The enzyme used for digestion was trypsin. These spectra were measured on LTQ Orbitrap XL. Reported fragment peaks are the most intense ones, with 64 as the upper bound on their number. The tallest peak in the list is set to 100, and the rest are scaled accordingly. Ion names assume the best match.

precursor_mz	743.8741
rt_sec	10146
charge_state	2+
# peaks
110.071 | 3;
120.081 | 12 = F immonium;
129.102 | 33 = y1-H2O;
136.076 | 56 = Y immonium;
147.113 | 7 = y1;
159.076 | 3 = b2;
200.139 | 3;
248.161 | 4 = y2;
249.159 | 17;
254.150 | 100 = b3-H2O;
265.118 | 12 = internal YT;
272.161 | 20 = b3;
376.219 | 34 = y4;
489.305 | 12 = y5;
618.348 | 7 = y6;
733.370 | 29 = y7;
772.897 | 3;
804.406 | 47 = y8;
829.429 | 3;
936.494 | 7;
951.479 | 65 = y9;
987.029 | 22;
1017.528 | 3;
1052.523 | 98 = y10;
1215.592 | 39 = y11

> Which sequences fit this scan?
GTLYTFADEIGATK - near certain, 99%

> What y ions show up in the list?
y1, y2, y4, y5, y6, y7, y8, y9, y10 and y11.

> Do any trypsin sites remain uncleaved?
Missed sites: 0.